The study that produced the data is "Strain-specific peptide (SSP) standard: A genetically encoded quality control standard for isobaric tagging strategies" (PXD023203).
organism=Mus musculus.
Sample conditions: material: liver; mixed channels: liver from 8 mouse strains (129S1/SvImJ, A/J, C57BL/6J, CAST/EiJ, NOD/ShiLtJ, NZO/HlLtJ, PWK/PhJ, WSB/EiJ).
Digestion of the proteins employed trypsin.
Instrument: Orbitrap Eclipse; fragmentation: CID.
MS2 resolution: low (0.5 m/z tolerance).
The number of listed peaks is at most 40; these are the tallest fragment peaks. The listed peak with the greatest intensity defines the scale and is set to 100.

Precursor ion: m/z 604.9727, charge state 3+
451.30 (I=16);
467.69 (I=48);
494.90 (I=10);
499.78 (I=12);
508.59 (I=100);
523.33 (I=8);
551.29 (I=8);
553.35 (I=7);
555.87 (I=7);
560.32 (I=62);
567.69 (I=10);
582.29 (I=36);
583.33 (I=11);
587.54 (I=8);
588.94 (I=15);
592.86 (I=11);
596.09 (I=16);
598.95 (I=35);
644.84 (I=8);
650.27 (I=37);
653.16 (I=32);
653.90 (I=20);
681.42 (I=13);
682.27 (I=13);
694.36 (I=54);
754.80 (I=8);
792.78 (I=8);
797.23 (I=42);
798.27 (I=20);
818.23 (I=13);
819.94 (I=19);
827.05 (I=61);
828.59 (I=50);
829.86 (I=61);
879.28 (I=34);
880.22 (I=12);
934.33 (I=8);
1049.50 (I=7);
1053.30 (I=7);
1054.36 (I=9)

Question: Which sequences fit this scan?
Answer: (tmtpro)-TEDTQHCGEGK(tmtpro), probability 99%

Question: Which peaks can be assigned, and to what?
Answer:
* 451.30 = y1
* 467.69 = y6^2+
* 499.78 = b6-18^2+
* 508.59 = b6^2+ or y2
* 551.29 = b7-18^2+
* 560.32 = b7^2+
* 582.29 = y8^2+
* 588.94 = b8^2+
* 598.95 = precursor-18^3+
* 650.27 = b3
* 653.16 = b9^2+
* 694.36 = y4
* 797.23 = y5
* 798.27 = y5 13C
* 879.28 = b5
* 880.22 = b5 13C
* 934.33 = y6